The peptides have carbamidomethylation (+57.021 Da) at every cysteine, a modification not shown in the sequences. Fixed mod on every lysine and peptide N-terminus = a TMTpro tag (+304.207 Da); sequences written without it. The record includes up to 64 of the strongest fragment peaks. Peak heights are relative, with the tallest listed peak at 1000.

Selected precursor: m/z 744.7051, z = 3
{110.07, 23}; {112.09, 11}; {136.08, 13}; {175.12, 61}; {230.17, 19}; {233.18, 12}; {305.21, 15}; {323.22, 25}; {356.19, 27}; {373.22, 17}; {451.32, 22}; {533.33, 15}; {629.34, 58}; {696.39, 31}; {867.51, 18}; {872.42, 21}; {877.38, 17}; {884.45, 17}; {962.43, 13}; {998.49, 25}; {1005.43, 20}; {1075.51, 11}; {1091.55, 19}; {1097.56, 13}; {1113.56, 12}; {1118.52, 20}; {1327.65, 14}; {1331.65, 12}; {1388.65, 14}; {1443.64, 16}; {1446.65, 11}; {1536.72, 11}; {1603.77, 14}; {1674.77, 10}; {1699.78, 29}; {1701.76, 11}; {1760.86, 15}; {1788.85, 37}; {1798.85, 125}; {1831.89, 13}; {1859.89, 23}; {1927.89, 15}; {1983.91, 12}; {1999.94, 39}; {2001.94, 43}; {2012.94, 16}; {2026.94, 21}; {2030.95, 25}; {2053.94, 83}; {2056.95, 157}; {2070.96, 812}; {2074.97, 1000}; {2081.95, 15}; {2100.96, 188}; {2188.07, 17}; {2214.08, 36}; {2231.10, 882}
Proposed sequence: EVYMGNVIQGGEGQAPTR with a sodium ion in place of a proton (+21.982 Da) (unlocalised)
How sure: 0.40
Observed mass: 2231.093 Da
Assigned peaks:
* 175.12 = y1
* 373.22 = y3
* 629.34 = y6
* 1536.72 = y15
* 1699.78 = y16
* 1798.85 = y17
* 533.33 = b2
* 696.39 = b3
* 884.45 = b5
* 998.49 = b6
* 1097.56 = b7
* 1603.77 = b12
* 1788.85 = b14
* 1859.89 = b15
* 356.19 = y3-NH3
* 877.38 = y9-NH3
* 1005.43 = y10-NH3
* 1118.52 = y11-NH3
* 1388.65 = y14-NH3
* 1760.86 = a14
* 1831.89 = a15
* 112.09 = immonium R-NH3
* 136.08 = immonium Y
* 305.21 = whole tag

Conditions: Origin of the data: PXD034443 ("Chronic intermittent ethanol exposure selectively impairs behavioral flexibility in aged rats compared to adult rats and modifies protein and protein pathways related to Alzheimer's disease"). This one is from Rattus norvegicus. Sample conditions: material: hippocampus; time: aged (70 weeks old at start); tmt mix: ethanol gavage and water gavage rats; fraction: 20. The digest was prepared with trypsin. Analysis was carried out on Q Exactive HF.